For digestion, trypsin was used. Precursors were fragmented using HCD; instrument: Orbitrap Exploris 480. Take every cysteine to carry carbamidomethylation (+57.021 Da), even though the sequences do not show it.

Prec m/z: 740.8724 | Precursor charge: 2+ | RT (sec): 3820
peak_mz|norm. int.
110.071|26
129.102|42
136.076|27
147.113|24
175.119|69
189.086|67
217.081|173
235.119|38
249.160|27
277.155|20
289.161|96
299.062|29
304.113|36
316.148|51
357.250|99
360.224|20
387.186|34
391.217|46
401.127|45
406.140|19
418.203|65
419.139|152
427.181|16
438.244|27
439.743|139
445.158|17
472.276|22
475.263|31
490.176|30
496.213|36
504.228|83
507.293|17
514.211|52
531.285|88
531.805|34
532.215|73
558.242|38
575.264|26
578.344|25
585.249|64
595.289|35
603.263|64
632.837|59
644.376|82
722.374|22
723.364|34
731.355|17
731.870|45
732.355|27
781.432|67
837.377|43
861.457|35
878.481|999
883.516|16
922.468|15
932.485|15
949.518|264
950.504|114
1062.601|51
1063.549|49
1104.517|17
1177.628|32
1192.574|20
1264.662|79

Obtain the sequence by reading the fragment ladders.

The precursor has m/z 740.8724 and charge 2+, which gives a neutral mass of 1479.730 Da.

y-ion ladder, read starting at the C-terminus, from H2O plus a proton (19.018):
y1 175.119: +156.101 = R
y2 289.161: +114.042 = N
y3 418.203: +129.042 = E
y4 531.285: +113.082 = L/I
y5 644.376: +113.091 = L/I
y6 781.432: +137.056 = H
y7 878.481: +97.049 = P
y8 949.518: +71.037 = A
y9 1062.601: +113.083 = L/I
y10 1177.628: +115.027 = D
y11 1264.662: +87.034 = S
From the last y ion to the whole peptide (MH+): 216.08 = possibly D + T, or E + S

Here is the b series, read from the N-terminus and starting from a proton (1.007):
b2 217.081: +216.074 = possibly D + T, or E + S
b3 304.113: +87.032 = S
b4 419.139: +115.026 = D
b6 603.263: +184.124 = possibly A + L/I
b8 837.377: +234.114 = possibly A + Y, or F + S, or H + P
b(n) 1192.574: +355.197 = an unread stretch
Subtracting water and the last b ion from MH+: 270.15 = possibly N + R

Putting the steps together: [216.074 Da]SDLAPHLLENR. This is not a full sequence. Each L may be isoleucine.

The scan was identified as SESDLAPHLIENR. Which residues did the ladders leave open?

SE weighs 216.075, for the gap of 216.074.
Its calculated mass is 1479.732 Da, and the precursor gives 1479.730.

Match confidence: near certain
Matched peaks:
* 175.119 = y1
* 289.161 = y2
* 418.203 = y3
* 531.285 = y4
* 644.376 = y5
* 781.432 = y6
* 391.217 = y6++
* 878.481 = y7
* 439.743 = y7++
* 949.518 = y8
* 475.263 = y8++
* 1062.601 = y9
* 531.805 = y9++
* 1177.628 = y10
* 1264.662 = y11
* 632.837 = y11++
* 217.081 = b2
* 304.113 = b3
* 419.139 = b4
* 603.263 = b6
* 837.377 = b8
* 1192.574 = b11
* 861.457 = y7-NH3
* 932.485 = y8-NH3
* 401.127 = b4-H2O
* 514.211 = b5-H2O
* 585.249 = b6-H2O
* 189.086 = a2
* 575.264 = a6
* 731.870 = precursor-H2O++
* 732.355 = precursor-NH3++
* 235.119 = internal PH
* 316.148 = internal SDL
* 387.186 = internal SDLA
* 110.071 = immonium H